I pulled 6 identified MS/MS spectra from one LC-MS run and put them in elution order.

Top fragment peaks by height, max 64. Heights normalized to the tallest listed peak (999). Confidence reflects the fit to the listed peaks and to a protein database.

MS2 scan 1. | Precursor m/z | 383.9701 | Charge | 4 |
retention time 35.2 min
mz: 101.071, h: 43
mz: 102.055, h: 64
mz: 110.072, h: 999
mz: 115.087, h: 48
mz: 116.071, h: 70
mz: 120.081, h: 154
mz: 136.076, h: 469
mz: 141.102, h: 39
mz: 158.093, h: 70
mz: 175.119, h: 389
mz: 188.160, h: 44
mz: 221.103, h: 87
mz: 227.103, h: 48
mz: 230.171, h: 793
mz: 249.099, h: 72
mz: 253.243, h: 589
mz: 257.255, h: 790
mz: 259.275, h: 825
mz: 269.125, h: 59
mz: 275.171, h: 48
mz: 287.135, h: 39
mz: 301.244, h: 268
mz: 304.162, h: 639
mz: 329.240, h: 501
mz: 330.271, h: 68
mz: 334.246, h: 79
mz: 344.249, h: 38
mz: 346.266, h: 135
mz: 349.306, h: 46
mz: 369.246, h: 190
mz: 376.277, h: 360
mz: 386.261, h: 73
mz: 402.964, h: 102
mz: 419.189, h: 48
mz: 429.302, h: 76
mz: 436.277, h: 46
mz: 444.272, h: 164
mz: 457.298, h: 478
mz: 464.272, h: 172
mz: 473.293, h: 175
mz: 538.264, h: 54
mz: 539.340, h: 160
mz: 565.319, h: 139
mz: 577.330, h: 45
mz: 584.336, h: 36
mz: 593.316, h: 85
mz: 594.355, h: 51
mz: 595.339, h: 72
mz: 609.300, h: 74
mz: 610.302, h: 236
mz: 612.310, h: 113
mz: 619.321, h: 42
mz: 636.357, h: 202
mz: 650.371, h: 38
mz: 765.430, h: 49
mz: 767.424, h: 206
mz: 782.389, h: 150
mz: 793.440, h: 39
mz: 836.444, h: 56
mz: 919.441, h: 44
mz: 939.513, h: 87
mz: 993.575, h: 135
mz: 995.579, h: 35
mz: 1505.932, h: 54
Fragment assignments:
| m/z | ion |
|---|---|
| 101.071 | Q immonium |
| 102.055 | E immonium |
| 110.072 | H immonium |
| 136.076 | Y immonium |
| 158.093 | y1-17 |
| 175.119 | y1 |
| 230.171 | tag ion |
| 287.135 | y2-17 |
| 301.244 | a1 |
| 304.162 | y2 |
| 329.240 | b1 |
| 419.189 | y3 |
| 429.302 | a2 |
| 457.298 | b2 |
| 577.330 | b3-17 |
| 594.355 | b3 |
| 636.357 | int. YK(+229.16)D |
| 939.513 | y5 |
Top candidate: (+229.16)-VQHYK(+229.16)DER
Match confidence: firm
Bonds covered: 6 of 7; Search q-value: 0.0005; Protein: UNC-45/Cro1/She4 central domain-containing protein (MGAL_10B026981, A0A8B6ECI2); Protein positions: 265-272

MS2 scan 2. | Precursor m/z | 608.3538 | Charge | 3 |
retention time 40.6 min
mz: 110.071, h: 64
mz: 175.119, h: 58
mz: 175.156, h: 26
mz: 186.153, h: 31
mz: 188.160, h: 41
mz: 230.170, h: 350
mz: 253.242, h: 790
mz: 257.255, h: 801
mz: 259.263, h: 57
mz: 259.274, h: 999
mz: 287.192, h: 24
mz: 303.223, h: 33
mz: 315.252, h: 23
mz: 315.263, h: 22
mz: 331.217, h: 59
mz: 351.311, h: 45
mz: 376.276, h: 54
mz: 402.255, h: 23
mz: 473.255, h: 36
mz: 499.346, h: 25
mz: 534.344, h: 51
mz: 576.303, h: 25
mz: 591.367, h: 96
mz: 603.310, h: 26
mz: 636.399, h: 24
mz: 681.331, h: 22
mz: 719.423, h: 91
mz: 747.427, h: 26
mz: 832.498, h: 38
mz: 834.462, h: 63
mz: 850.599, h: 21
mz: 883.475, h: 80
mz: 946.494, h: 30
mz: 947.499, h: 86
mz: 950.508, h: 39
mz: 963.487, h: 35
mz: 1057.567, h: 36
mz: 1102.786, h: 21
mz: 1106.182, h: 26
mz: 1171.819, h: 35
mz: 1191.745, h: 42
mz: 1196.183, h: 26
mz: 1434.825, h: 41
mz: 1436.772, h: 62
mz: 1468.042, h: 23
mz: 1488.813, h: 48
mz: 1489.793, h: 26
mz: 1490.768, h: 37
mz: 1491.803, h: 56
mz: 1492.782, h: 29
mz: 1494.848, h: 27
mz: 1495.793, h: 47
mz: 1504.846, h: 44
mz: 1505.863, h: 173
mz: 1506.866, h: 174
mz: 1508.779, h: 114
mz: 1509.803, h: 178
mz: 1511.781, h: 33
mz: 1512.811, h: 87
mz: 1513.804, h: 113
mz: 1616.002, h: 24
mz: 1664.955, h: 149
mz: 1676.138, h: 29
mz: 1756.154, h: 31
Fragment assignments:
| m/z | ion |
|---|---|
| 230.170 | tag ion |
| 303.223 | a1 |
| 331.217 | b1 |
| 376.276 | y1 |
| 402.255 | b2 |
| 534.344 | y3 |
| 591.367 | y4 |
| 719.423 | y5 |
| 963.487 | y7 |
Top candidate: (+229.16)-TATK(+229.16)EDQGSAK(+229.16)
Match confidence: good
Bonds covered: 7 of 10; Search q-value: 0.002; Protein: Peroxin-19 (MGAL_10B053591, A0A8B6D3K4); Protein positions: 56-66

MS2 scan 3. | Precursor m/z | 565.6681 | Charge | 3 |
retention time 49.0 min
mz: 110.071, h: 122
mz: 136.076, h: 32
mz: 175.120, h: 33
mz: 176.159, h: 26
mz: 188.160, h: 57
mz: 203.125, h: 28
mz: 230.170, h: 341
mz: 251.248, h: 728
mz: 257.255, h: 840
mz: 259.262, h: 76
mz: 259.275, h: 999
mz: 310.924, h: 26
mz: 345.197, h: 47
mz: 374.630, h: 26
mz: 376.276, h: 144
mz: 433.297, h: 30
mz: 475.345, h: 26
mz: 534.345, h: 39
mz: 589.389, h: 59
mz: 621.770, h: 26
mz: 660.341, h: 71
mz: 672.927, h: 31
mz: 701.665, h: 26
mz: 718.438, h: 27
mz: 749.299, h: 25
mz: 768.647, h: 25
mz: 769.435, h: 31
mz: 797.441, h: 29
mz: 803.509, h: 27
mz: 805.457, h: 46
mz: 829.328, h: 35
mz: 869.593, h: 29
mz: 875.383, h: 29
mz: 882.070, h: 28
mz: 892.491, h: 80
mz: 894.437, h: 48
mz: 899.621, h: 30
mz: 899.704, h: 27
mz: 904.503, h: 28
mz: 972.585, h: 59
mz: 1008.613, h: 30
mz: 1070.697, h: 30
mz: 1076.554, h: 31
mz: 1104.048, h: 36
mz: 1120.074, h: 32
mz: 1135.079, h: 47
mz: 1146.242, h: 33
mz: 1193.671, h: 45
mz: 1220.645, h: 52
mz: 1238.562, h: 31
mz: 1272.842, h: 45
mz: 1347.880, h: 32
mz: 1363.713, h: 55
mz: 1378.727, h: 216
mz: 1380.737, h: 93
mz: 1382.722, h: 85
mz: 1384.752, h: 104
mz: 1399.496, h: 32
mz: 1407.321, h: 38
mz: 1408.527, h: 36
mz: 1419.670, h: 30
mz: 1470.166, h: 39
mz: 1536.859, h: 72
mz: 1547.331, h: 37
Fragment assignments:
| m/z | ion |
|---|---|
| 230.170 | tag ion |
| 345.197 | b1 |
| 376.276 | y1 |
| 475.345 | y2 |
| 589.389 | y3 |
| 718.438 | y4 |
| 803.509 | b3 |
| 805.457 | y5 |
| 892.491 | y6 |
| 1220.645 | b7 |
Top candidate: (+229.16)-DK(+229.16)TSSENVK(+229.16)
Match confidence: good
Bonds covered: 7 of 8; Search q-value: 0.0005; Protein: Msx2-interacting protein (MGAL_10B040561, A0A8B6HMX2); Protein positions: 1991-1999

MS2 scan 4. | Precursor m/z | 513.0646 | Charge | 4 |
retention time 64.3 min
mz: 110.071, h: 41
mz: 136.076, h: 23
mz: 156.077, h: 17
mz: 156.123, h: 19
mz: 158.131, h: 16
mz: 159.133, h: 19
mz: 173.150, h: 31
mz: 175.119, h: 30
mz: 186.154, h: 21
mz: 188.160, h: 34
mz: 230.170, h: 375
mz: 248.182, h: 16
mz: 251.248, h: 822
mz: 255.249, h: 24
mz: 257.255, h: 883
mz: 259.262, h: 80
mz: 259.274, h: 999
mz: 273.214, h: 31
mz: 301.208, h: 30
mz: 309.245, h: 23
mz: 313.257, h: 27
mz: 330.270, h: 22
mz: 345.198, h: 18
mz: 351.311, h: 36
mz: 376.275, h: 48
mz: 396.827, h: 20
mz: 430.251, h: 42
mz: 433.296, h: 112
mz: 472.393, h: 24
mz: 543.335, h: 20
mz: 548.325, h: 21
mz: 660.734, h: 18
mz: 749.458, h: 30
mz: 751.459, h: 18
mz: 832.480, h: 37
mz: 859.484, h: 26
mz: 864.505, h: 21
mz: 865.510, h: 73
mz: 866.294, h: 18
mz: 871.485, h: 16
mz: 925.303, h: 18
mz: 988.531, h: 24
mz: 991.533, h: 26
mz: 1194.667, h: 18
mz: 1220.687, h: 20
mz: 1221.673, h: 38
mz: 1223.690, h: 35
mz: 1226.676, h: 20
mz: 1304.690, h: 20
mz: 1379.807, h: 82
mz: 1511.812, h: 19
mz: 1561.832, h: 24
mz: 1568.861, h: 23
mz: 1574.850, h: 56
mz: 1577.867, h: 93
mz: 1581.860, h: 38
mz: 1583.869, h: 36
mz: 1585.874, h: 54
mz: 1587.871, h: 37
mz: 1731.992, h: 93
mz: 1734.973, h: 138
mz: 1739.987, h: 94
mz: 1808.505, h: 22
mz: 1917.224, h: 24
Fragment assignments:
| m/z | ion |
|---|---|
| 230.170 | tag ion |
| 273.214 | a1 |
| 301.208 | b1 |
| 376.275 | y1 |
| 430.251 | b2 |
| 433.296 | y2 |
| 543.335 | b3 |
| 548.325 | y3 |
| 751.459 | b7^2 |
Top candidate: (+229.16)-AEIK(+229.16)EDK(+229.16)DGK(+229.16)
Match confidence: good
Bonds covered: 6 of 9; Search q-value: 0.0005; Protein: RRM domain-containing protein (MGAL_10B088761, A0A8B6H7K9); Protein positions: 228-237

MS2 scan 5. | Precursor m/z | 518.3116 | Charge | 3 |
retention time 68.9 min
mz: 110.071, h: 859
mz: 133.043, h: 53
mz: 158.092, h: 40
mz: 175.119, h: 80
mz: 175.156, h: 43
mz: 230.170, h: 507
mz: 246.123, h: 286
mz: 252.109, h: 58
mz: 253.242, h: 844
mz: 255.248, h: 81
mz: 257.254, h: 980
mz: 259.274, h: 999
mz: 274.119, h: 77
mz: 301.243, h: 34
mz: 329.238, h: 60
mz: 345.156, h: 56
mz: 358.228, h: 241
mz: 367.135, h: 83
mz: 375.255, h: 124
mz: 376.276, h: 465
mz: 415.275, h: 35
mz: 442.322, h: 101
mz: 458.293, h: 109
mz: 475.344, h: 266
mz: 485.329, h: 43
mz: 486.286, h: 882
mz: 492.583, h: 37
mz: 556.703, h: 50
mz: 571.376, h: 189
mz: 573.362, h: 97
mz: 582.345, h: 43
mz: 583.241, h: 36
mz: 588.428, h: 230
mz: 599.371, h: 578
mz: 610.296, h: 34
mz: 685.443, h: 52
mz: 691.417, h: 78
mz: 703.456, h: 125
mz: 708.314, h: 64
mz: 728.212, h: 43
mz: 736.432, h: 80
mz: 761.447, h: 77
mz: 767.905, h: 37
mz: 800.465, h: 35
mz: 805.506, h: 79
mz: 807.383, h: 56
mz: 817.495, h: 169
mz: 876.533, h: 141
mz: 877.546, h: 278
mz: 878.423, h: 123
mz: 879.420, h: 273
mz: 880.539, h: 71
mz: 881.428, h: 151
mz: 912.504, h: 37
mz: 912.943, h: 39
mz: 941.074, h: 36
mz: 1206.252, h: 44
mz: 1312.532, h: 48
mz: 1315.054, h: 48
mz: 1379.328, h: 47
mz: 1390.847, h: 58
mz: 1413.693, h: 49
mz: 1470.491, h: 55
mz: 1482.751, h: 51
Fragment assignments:
| m/z | ion |
|---|---|
| 110.071 | H immonium |
| 230.170 | tag ion |
| 358.228 | b1 |
| 367.135 | int. HND |
| 376.276 | y1 |
| 458.293 | a2 |
| 475.344 | y2 |
| 486.286 | b2 |
| 571.376 | a3 |
| 582.345 | b3-17 |
| 588.428 | y3 |
| 599.371 | b3 |
| 685.443 | y4-18 |
| 703.456 | y4 |
| 736.432 | b4 |
| 800.465 | y5-17 |
| 817.495 | y5 |
Top candidate: (+229.16)-QQLHNDLVK(+229.16)
Match confidence: firm
Bonds covered: 8 of 8; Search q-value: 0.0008

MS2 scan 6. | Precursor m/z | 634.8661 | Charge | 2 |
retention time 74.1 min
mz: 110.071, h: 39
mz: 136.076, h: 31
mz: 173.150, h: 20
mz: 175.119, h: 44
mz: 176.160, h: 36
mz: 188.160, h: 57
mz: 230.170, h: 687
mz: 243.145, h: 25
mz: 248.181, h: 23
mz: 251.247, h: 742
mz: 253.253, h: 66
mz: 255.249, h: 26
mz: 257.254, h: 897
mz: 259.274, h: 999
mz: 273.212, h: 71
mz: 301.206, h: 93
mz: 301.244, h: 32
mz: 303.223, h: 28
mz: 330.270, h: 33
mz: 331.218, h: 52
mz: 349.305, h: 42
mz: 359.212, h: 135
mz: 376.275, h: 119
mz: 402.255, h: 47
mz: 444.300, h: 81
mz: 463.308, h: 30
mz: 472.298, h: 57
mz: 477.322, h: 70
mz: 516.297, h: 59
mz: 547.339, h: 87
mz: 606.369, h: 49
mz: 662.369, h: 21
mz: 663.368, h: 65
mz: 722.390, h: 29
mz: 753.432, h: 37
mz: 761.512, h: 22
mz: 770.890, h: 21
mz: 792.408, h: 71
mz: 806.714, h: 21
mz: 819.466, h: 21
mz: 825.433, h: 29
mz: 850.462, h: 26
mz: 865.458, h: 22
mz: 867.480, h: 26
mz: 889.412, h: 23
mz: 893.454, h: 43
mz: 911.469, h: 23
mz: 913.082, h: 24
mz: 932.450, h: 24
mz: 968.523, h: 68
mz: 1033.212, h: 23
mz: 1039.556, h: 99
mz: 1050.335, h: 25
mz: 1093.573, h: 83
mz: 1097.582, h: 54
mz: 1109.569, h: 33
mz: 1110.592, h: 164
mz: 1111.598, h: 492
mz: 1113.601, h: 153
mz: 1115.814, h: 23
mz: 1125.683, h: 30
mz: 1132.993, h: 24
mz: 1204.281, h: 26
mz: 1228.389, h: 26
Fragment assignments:
| m/z | ion |
|---|---|
| 230.170 | tag ion |
| 273.212 | a1 |
| 301.206 | b1 |
| 376.275 | y1 |
| 402.255 | b2 |
| 477.322 | y2 |
| 516.297 | b3 |
| 606.369 | y3 |
| 663.368 | b4 |
| 753.432 | y4 |
| 792.408 | b5 |
| 865.458 | a6 |
| 867.480 | y5 |
| 893.454 | b6 |
| 968.523 | y6 |
Top candidate: (+229.16)-ATNFETK(+229.16)
Match confidence: good
Bonds covered: 6 of 6; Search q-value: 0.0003; Protein: Centrosomal protein CEP41 (MGAL_10B063137, A0A8B6BVY8); Protein positions: 214-220

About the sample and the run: Sample origin: Mytilus galloprovincialis. Sample details: run type: fraction series; material: gills; mixed conditions: control, solvent control (acetone) and TDCPP 10 µg/L at 7 and 28 days; extract: high pH reversed-phase peptide fraction; fraction: fraction 4. The enzyme used for digestion was trypsin. Recorded on LTQ Orbitrap Elite.